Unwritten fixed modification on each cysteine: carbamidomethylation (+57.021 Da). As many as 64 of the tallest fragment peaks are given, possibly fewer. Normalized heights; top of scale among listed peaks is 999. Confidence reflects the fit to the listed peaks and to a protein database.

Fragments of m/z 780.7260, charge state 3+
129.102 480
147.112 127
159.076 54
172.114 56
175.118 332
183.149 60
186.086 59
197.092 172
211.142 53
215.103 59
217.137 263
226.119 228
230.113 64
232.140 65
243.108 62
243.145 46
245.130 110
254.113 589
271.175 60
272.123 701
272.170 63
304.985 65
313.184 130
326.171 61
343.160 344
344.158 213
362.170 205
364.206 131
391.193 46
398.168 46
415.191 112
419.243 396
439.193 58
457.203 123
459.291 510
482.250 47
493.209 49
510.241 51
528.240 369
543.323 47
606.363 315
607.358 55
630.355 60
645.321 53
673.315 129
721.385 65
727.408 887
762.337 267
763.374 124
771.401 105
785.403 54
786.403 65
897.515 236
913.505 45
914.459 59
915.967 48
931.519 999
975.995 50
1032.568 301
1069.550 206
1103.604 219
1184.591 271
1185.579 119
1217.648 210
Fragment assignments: y7 727.408; GDGL internal 343.160; y1 175.118; y12 1184.591; a2 217.137; y9 897.515; y11 1069.550; y7++ 364.206; b5 673.315; NKN(+0.98)G internal 415.191; b2 245.130; b6 786.403; y2 272.170; y6 630.355; b7 914.459; b4 510.241; y18-NH3++ 975.995; y17++ 915.967; a4 482.250; y5 543.323
Top candidate: MLQHYLQNKN(+0.98)GDGLPSAVTPR (98%)
Chemical formula: C101H162N30O32S
Matched intensity: 30%
Bond coverage: 13 of 20
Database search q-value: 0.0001
Observed mass: 2339.156 Da
Order not fixed by the main ion series: M1-L2, Q3-H4, N8-K9, G11-D12, G13-L14, A17-T19

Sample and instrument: The sample analysed here came from Mus musculus. Sample conditions: material: male germ cells; fraction: fraction 4. Protease for the digest: trypsin. Acquired on Q Exactive HF with HCD.